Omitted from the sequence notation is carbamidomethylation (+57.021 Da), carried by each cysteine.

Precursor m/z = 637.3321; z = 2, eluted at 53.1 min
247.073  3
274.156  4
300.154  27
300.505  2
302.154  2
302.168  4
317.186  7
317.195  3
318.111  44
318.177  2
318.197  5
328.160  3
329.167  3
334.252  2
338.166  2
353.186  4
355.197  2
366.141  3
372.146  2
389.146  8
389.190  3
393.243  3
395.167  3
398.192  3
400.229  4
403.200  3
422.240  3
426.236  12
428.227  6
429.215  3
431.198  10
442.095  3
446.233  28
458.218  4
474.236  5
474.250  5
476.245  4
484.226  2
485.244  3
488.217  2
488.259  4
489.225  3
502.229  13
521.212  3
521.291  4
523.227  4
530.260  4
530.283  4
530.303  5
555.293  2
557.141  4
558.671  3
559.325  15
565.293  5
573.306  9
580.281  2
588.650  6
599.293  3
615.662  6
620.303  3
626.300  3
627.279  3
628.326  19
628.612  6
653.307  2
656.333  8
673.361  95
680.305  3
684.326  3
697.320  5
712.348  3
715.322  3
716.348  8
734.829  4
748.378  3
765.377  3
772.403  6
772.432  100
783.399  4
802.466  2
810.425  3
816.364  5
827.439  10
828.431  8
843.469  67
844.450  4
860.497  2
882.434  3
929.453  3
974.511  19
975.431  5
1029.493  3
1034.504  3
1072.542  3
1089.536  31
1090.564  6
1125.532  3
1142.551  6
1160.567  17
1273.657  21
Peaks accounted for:
247.073  int. DM
300.154  b3
302.154  int. MAV
317.195  y3
318.111  int. ADM
403.200  a4
422.240  y8++
428.227  y4-H2O
429.215  y4-NH3
431.198  b4
446.233  y4
474.236  a5
484.226  b5-H2O
502.229  b5
559.325  y5
628.326  prec-H2O++
656.333  y6-NH3
673.361  y6
697.320  b7-H2O
772.432  y7
810.425  b8-H2O
828.431  b8
843.469  y8
974.511  y9
1089.536  y10
1142.551  y11-H2O
1160.567  y11
1273.657  prec
Potential peptides:
1. LADMAVNIEAAR, 99%
Theoretical neutral mass: 1272.6496 Da; Mass error: +0.0 ppm; Explained intensity: 67%; Bonds covered: 9 of 11; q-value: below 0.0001; Precursor neutral mass: 1272.650 Da

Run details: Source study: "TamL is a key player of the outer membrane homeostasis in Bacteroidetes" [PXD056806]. Taxonomy: Flavobacterium johnsoniae. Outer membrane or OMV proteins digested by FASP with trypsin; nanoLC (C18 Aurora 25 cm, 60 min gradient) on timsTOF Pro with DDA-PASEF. The sample: medium: CYE medium. Cleavage enzyme: trypsin. Measurements were performed with timsTOF Pro as the instrument.